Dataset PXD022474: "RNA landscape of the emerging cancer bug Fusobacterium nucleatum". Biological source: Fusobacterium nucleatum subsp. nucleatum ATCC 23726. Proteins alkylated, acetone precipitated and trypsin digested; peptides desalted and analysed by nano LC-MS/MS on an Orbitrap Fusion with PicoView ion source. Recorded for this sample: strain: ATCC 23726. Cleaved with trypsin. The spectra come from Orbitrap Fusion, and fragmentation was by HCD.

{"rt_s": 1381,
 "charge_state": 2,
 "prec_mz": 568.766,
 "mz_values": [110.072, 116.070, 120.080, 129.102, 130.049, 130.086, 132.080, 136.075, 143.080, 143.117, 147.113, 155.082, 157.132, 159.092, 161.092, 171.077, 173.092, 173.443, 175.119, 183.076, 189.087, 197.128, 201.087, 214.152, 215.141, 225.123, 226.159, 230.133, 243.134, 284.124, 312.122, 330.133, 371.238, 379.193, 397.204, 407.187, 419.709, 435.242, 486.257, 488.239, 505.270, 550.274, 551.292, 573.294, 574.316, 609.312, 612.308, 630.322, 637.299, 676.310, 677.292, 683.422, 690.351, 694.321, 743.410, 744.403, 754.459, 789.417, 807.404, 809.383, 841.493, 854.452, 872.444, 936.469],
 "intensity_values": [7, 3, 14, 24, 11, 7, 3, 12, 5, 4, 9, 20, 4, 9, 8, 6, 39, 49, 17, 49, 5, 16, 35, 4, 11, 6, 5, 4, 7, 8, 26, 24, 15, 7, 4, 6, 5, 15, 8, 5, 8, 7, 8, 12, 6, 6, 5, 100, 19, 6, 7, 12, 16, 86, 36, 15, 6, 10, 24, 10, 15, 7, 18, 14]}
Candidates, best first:
1. EAELGSDLM(ox)R (prob. 99%)
Modified residues: oxidation on M9
Molecular formula: C45H77N13O19S
Calculated mass: 1135.5179 Da
Matched intensity: 54%
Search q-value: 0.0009
Protein: Protein translocase subunit SecA (secA, Q8RI93)
Protein's organism: Fusobacterium nucleatum
Order not fixed by the main ion series: E1-A2, L8-M9
Matched peaks:
mz,ion
173.09,a2
175.12,y1
183.08,b2-H2O
201.09,b2
312.12,b3-H2O
330.13,b3
371.24,y3-CH4SO
435.24,y3
550.27,y4
630.32,y6-CH4SO
637.30,y5
676.31,y6-H2O
677.29,y6-NH3
694.32,y6
743.41,y7-CH4SO
807.40,y7
872.44,y8-CH4SO